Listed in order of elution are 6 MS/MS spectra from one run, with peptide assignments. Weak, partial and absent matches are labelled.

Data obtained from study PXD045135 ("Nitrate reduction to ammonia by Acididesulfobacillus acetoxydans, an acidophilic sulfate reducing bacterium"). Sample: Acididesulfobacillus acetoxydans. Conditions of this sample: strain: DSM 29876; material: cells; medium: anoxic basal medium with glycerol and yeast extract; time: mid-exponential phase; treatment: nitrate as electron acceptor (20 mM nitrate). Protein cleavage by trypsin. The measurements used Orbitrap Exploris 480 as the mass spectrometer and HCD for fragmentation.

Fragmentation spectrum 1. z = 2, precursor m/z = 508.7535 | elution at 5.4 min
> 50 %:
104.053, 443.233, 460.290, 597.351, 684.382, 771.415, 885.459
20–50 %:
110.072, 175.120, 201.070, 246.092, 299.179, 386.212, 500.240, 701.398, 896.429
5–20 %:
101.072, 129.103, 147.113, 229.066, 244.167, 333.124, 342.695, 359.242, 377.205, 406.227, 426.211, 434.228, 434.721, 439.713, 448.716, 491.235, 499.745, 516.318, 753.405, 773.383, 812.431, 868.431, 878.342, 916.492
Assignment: MNSSHTALR (secure, 99%)
Measured neutral mass: 1015.492 Da
Assignments: [(104.053, "imm. M"), (110.072, "imm. H"), (175.120, "y1"), (229.066, "b2-NH3"), (246.092, "b2"), (299.179, "y5²⁺"), (333.124, "b3"), (342.695, "y6²⁺"), (359.242, "y3"), (377.205, "y7-H2O²⁺"), (386.212, "y7²⁺"), (434.228, "y8-H2O²⁺"), (434.721, "y8-NH3²⁺"), (443.233, "y8²⁺"), (460.290, "y4"), (499.745, "precursor-H2O²⁺"), (500.240, "precursor-NH3²⁺"), (597.351, "y5"), (684.382, "y6"), (753.405, "y7-H2O"), (771.415, "y7"), (868.431, "y8-NH3"), (885.459, "y8")]

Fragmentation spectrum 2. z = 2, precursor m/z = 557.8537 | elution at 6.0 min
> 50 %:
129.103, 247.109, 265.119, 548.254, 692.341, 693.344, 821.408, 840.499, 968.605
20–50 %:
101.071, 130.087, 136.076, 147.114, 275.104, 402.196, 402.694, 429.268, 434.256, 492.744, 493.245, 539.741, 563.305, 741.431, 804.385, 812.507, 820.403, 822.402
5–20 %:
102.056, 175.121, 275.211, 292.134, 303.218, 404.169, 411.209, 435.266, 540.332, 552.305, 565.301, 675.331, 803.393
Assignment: TAIREVAVKK (probable, 90%)
Measured neutral mass: 1113.693 Da
Assignments: [(102.056, "imm. E"), (129.103, "y1-H2O"), (130.087, "y1-NH3"), (147.114, "y1"), (275.211, "y2"), (741.431, "b7"), (812.507, "y7-NH3"), (840.499, "b8"), (968.605, "b9")]

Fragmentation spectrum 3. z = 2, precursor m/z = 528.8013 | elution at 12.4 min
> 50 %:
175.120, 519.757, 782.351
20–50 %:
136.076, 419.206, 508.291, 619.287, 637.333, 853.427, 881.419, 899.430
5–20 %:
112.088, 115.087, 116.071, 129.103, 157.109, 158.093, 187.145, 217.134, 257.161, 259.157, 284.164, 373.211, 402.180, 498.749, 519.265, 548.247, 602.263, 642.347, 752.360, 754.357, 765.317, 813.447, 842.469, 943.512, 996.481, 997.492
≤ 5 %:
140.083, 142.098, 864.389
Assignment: ITSLPATPEK (probable, 90%)
Measured neutral mass: 1055.588 Da
Assignments: [(129.103, "y1-H2O"), (187.145, "a2"), (284.164, "b3-H2O"), (373.211, "y3"), (642.347, "y6"), (842.469, "y8"), (943.512, "y9")]
Probably mixed in: RFDEAYVR (2+), giving y1 175.120, b3 419.206, y4 508.291, b4 548.247, b5 619.287, y5 637.333, y6 752.360, b6 782.351, b7 881.419, y7 899.430

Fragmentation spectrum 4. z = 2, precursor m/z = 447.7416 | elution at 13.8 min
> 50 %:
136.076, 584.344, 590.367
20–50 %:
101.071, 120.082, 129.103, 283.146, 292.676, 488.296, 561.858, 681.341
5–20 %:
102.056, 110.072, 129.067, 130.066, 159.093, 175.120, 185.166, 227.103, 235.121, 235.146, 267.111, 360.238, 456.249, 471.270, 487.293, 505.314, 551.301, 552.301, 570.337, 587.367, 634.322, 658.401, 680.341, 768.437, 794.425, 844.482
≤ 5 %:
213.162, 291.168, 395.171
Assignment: FYPPVSGK (probable, 90%)
Measured neutral mass: 893.469 Da
Assignments: [(120.082, "imm. F"), (129.103, "y1-H2O"), (136.076, "imm. Y"), (235.146, "y5-H2O²⁺"), (283.146, "a2"), (291.168, "y3"), (292.676, "y6²⁺"), (487.293, "y5"), (584.344, "y6")]
Probably mixed in: GAEHPHLAQKPEVWAVQGKR (5+), giving b2 129.067, y1 175.120, y3 360.238, y4 488.296, y5 587.367, y6 658.401, y7 844.482

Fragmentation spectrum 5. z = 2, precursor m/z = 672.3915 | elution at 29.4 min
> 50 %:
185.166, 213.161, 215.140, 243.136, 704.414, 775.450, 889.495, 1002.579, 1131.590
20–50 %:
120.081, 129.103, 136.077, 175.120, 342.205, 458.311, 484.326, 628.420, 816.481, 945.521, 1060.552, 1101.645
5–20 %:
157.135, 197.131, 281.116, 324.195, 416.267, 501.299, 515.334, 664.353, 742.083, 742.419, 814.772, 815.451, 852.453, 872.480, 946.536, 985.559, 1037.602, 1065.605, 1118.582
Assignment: EIVLNAGYPLVR (secure, 99%)
Measured neutral mass: 1342.768 Da
Assignments: [(136.077, "imm. Y"), (175.120, "y1"), (215.140, "a2"), (243.136, "b2"), (324.195, "b3-H2O"), (342.205, "b3"), (484.326, "y4"), (704.414, "y6"), (775.450, "y7"), (889.495, "y8"), (985.559, "y9-NH3"), (1002.579, "y9"), (1101.645, "y10")]
Probably mixed in: VLADEGMLVQLR (2+), giving b2 213.161, y3 416.267, y4 515.334, y5 628.420, y7 816.481, y8 945.521, y9 1060.552, y10 1131.590

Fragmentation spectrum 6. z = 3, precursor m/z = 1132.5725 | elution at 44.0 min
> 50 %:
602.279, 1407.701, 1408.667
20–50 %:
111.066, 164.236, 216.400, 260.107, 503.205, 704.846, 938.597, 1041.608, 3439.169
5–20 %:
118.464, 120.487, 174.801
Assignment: MQWGVPGTLVLSPIYTSSAPDSLNFSSSGAPTK (uncertain, 60%)
Measured neutral mass: 3394.696 Da
Assignments: [(260.107, "b2"), (503.205, "b4"), (602.279, "b5"), (1407.701, "y14")]